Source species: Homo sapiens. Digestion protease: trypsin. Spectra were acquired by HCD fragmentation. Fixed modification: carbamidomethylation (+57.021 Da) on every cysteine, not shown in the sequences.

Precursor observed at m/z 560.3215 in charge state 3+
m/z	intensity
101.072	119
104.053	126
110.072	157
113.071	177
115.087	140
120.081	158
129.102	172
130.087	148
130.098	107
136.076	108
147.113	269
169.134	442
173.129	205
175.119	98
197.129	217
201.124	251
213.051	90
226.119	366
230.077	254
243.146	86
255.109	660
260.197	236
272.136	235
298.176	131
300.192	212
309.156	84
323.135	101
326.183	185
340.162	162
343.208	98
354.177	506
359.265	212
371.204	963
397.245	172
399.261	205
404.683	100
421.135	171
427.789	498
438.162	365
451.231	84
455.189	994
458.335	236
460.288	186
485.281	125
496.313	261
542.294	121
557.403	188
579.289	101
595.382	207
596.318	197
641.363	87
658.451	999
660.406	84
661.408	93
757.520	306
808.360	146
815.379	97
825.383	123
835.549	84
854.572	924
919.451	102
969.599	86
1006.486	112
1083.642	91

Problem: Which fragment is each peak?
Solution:
ion	m/z
y1	147.113
y2	260.197
y3	359.265
y4	458.335
y5	557.403
y6	658.451
y7	757.520
y8	854.572
y8++	427.789
y9	969.599
y10	1083.642
b2	272.136
b3	371.204
b5	596.318
b7	825.383
y1-H2O	129.102
y1-NH3	130.087
b2-NH3	255.109
b3-NH3	354.177
b4-NH3	451.231
b4-NH3++	226.119
b5-NH3	579.289
b7-NH3	808.360
b7-NH3++	404.683
a3	343.208
int(VP-CO)	169.134
int(VT-CO)	173.129
int(VP)	197.129
int(VT)	201.124
int(ND)	230.077
int(PVT)	298.176
int(VTV)	300.192
int(PQN)	340.162
int(PVTV)	397.245
int(VTVV)	399.261
int(PQND)	455.189
int(PVTVV)	496.313
int(PVTVVV)	595.382
immonium Q	101.072

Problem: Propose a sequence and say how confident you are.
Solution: RN[Deamidated]VPQNDPVTVVVLK (confidence 0.98)

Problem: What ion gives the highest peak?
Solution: The ion y6 gives the peak at m/z 658.451; it corresponds to the last 6 residues (TVVVLK), charge 1+.

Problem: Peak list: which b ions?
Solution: b2, b3, b5 and b7.

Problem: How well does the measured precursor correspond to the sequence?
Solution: Error +0.8 ppm vs. calculated m/z 560.3211.